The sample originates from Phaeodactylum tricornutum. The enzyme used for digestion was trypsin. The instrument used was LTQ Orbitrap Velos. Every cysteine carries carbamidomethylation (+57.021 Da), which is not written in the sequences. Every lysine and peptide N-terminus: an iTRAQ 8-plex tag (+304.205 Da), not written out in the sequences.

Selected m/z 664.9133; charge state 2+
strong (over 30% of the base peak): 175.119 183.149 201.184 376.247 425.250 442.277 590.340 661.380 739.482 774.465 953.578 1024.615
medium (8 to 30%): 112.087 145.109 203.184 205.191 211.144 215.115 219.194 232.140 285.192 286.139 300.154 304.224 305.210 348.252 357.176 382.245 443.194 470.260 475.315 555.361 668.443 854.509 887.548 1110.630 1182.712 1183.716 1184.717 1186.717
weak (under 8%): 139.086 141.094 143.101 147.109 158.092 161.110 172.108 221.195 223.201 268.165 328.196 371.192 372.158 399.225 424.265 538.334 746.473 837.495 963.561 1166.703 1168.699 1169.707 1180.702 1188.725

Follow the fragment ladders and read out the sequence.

The precursor's neutral mass is 1327.812 Da, given m/z 664.9133 and charge 2+.

y series, C-terminal end first, starting from the mass of water plus a proton (19.018):
y1 175.119: +156.101 = R
y2 232.140: +57.021 = G
y4 442.277: +210.137 = tentatively L/I + P, order unknown
y5 555.361: +113.084 = L/I
y6 668.443: +113.082 = L/I
y7 739.482: +71.039 = A
y8 854.509: +115.027 = D
y9 953.578: +99.069 = V
The whole peptide (MH+) lies 375.24 above the last y ion, matching A with the terminal +304.21

Series: b; read from: N-terminus; start: a proton (1.007):
b1 376.247: +375.240 = A with the terminal +304.21
b2 475.315: +99.068 = V
b3 590.340: +115.025 = D
b4 661.380: +71.040 = A
b5 774.465: +113.085 = L/I
b6 887.548: +113.083 = L/I

That gives AVDALL[210.137 Da]GR; these steps do not settle the rest. L is written for L/I.

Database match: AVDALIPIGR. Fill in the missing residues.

- PI: calculated 210.137, observed 210.137
The peptide's calculated mass is 1327.813 Da.

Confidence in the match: 99%
Peak assignments: 112.087 immonium R-NH3; 158.092 y1-NH3; 175.119 y1; 183.149 IP-CO internal; 211.144 IP internal; 215.115 y2-NH3; 232.140 y2; 268.165 PIG internal; 286.139 VDA internal; 300.154 DAL internal; 305.210 cleaved tag; 328.196 y3-NH3; 348.252 a1; 376.247 b1; 399.225 VDAL internal; 424.265 y4-H2O; 425.250 y4-NH3; 442.277 y4; 475.315 b2; 538.334 y5-NH3; 555.361 y5; 590.340 b3; 661.380 b4; 668.443 y6; 739.482 y7; 746.473 a5; 774.465 b5; 854.509 y8; 887.548 b6; 953.578 y9